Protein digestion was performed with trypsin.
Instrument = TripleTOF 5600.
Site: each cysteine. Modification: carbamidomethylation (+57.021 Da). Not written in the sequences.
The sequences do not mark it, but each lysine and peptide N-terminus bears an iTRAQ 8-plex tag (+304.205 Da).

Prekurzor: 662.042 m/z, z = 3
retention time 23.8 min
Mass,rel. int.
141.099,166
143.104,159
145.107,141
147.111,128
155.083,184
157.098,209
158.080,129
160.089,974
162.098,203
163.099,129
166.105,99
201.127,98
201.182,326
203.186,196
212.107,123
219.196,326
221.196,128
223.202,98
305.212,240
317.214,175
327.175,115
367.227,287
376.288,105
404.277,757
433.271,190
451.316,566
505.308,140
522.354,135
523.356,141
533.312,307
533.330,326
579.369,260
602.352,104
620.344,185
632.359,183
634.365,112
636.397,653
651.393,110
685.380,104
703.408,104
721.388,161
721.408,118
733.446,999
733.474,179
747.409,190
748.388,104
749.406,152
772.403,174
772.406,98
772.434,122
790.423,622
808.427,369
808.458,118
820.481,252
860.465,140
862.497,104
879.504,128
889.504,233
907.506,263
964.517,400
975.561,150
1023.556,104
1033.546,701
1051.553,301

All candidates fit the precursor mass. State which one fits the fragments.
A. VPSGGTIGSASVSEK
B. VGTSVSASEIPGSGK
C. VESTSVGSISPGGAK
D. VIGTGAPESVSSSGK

The answer is C. The matched b and y ions number 2 for A, 2 for B, 16 for C and 2 for D.

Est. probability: 99%
Peaks accounted for: 451.316: y1 +K | 522.354: y2 +A | 579.369: y3 +G | 636.397: y4 +G | 733.446: y5 +P | 367.227: y5 2+ | 820.481: y6 +S | 632.359: y11 2+ | 404.277: b1 +V | 533.330: b2 +E | 620.344: b3 +S | 721.408: b4 +T | 808.427: b5 +S | 907.506: b6 +V | 964.517: b7 +G | 1051.553: b8 +S | 602.352: b3-H2O | 790.423: b5-H2O | 889.504: b6-H2O | 1033.546: b8-H2O | 376.288: a1 | 879.504: a6 | 1023.556: a8 | 157.098: VG internal | 305.212: cleaved tag